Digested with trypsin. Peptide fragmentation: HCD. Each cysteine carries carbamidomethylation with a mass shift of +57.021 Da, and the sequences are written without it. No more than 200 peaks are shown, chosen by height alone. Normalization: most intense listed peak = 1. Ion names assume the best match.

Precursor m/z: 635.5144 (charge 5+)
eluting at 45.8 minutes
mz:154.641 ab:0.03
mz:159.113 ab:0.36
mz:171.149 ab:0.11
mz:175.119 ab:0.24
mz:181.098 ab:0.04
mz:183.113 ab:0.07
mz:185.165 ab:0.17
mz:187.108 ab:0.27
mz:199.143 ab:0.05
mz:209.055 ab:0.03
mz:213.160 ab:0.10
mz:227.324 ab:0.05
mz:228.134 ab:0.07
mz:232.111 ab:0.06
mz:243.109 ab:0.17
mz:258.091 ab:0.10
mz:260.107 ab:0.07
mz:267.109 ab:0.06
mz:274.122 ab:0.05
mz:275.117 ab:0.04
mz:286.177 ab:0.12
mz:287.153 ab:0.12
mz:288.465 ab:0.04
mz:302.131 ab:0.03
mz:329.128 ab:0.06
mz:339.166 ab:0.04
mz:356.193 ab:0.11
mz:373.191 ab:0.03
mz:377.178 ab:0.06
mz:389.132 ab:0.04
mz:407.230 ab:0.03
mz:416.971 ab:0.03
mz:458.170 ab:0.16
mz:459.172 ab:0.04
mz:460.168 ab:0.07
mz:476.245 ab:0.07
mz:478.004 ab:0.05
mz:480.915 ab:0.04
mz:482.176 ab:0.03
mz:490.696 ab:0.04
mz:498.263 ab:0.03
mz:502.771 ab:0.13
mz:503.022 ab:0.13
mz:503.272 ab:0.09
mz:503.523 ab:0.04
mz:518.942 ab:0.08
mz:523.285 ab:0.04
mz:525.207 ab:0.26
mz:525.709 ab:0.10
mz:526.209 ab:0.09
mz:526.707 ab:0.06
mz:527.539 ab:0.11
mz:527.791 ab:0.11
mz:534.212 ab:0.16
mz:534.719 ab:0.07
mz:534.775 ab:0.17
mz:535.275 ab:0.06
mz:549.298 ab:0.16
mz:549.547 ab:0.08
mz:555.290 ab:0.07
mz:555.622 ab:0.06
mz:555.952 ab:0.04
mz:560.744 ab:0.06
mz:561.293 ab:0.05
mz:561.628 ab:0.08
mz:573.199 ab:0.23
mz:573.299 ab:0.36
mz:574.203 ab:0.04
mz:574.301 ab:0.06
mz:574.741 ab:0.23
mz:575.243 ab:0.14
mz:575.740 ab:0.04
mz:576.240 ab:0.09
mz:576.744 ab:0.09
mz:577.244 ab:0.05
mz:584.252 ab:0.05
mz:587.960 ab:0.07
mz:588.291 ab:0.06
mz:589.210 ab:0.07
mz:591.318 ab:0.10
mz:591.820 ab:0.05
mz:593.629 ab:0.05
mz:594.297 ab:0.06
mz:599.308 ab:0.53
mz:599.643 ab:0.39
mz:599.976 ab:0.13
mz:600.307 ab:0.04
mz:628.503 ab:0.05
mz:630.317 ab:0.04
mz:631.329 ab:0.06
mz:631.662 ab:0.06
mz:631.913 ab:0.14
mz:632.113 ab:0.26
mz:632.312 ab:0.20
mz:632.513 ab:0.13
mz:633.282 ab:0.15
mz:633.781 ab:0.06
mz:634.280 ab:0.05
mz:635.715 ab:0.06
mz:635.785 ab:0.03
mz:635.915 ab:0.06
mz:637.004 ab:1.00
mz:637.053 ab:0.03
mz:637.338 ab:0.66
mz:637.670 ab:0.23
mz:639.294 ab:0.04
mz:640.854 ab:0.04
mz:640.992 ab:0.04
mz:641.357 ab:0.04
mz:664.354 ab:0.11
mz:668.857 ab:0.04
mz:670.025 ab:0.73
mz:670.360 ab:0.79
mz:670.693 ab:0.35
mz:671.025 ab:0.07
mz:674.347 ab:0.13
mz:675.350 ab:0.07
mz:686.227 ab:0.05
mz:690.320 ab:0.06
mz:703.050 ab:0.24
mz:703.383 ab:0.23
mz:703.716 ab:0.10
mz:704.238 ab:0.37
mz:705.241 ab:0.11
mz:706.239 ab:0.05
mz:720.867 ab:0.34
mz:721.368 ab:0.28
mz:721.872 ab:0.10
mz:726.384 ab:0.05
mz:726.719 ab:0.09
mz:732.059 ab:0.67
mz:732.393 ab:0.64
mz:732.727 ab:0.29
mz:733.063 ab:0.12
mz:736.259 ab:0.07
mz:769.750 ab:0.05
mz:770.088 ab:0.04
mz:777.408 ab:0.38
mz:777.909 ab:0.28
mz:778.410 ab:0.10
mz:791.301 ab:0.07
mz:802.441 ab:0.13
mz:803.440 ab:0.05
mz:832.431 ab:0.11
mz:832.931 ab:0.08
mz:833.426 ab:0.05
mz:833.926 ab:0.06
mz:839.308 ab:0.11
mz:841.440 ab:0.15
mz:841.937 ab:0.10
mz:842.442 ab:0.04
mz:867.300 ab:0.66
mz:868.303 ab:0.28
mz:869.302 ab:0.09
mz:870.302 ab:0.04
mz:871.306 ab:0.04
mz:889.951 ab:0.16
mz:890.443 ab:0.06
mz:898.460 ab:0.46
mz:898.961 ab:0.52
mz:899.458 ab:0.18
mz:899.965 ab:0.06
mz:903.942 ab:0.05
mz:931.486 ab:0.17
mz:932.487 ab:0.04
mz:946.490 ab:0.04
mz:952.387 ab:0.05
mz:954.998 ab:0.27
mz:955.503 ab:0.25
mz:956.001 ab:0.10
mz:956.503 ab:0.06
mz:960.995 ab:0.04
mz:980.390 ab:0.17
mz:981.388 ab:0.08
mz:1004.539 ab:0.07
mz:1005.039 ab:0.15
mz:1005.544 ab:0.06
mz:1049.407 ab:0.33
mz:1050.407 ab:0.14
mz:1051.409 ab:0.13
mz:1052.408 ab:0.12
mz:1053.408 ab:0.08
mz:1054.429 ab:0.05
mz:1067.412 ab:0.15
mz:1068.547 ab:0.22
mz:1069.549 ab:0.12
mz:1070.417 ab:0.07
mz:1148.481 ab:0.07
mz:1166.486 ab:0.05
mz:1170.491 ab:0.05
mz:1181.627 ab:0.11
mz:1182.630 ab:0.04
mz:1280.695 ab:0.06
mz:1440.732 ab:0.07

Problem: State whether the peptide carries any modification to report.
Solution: Negative.

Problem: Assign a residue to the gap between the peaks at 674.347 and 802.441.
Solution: The peaks are 128.094 apart, matching lysine (K) with residue mass 128.095.

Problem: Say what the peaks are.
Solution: 175.119 -> y1+; 377.178 -> y3+; 476.245 -> y4+; 573.299 -> y5+; 287.153 -> y5++; 674.347 -> y6+; 802.441 -> y7+; 931.486 -> y8+; 1068.547 -> y9+; 534.775 -> y9++; 1181.627 -> y10+; 591.318 -> y10++; 1280.695 -> y11+; 640.854 -> y11++; 1440.732 -> y12+; 720.867 -> y12++; 480.915 -> y12+++; 777.408 -> y13++; 841.440 -> y14++; 561.293 -> y14+++; 898.460 -> y15++; 599.308 -> y15+++; 954.998 -> y16++; 1004.539 -> y17++; 670.025 -> y17+++; 703.050 -> y18+++; 732.059 -> y19+++; 769.750 -> y20+++; 389.132 -> b3+; 460.168 -> b4+; 589.210 -> b5+; 704.238 -> b6+; 867.300 -> b7+; 980.390 -> b8+; 1067.412 -> b9+; 1166.486 -> b10+; 555.290 -> y5-H2O+; 832.431 -> y14-H2O++; 889.951 -> y15-NH3++; 946.490 -> y16-NH3++; 686.227 -> b6-H2O+; 1049.407 -> b9-H2O+; 1148.481 -> b10-H2O+; 839.308 -> a7+; 952.387 -> a8+; 631.913 -> precursor-H2O^5; 632.113 -> precursor-NH3^5; 159.113 -> internal SV-CO; 171.149 -> internal VV-CO; 185.165 -> internal VL-CO; 187.108 -> internal SV; 199.143 -> internal VV; 213.160 -> internal VL; 228.134 -> internal LN; 232.111 -> internal CV-CO; 243.109 -> internal NQ; 258.091 -> internal PC; 260.107 -> internal CV; 267.109 -> internal HE; 274.122 -> internal LC; 286.177 -> internal SVV; 329.128 -> internal PCA; 356.193 -> internal LNQ; 373.191 -> internal LCV; 458.170 -> internal PCAE; 573.199 -> internal PCAED; 736.259 -> internal PCAEDY; 459.172 -> internal PCAE iso1; 535.275 -> y9++ iso1; 561.628 -> y14+++ iso1; 574.203 -> internal PCAED iso1; 574.301 -> y5+ iso1; 591.820 -> y10++ iso1; 599.643 -> y15+++ iso1; 599.976 -> y15+++ iso2; 600.307 -> y15+++ iso3; 632.312 -> precursor-NH3^5 iso1; 632.513 -> precursor-NH3^5 iso2; 641.357 -> y11++ iso1; 670.360 -> y17+++ iso1; 670.693 -> y17+++ iso2; 671.025 -> y17+++ iso3; 675.350 -> y6+ iso1; 703.383 -> y18+++ iso1; 703.716 -> y18+++ iso2; 705.241 -> b6+ iso1; 706.239 -> b6+ iso2; 721.368 -> y12++ iso1; 721.872 -> y12++ iso2; 732.393 -> y19+++ iso1; 732.727 -> y19+++ iso2; 733.063 -> y19+++ iso3; 770.088 -> y20+++ iso1; 777.909 -> y13++ iso1; 778.410 -> y13++ iso2; 803.440 -> y7+ iso1; 832.931 -> y14-H2O++ iso1; 833.426 -> y14-H2O++ iso2; 833.926 -> y14-H2O++ iso3; 841.937 -> y14++ iso1; 842.442 -> y14++ iso2; 868.303 -> b7+ iso1; 869.302 -> b7+ iso2; 870.302 -> b7+ iso3; 898.961 -> y15++ iso1; 899.458 -> y15++ iso2; 899.965 -> y15++ iso3; 932.487 -> y8+ iso1; 955.503 -> y16++ iso1; 956.001 -> y16++ iso2; 956.503 -> y16++ iso3; 981.388 -> b8+ iso1; 1005.039 -> y17++ iso1; 1005.544 -> y17++ iso2; 1050.407 -> b9-H2O+ iso1; 1051.409 -> b9-H2O+ iso2; 1052.408 -> b9-H2O+ iso3; 1069.549 -> y9+ iso1; 1182.630 -> y10+ iso1

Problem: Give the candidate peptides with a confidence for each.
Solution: MPCAEDYLSVVLNQLCVLHEKTPVSDR
Certainty: fairly confident
Could also be: PMCAEDYLSVVLNQLCVLHEKTPVSDR - doubtful
The order of two neighbouring residues is in doubt.

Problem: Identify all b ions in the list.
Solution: b3, b4, b5, b6, b7, b8, b9 and b10.

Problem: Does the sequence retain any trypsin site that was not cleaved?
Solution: After K21; 1 in total.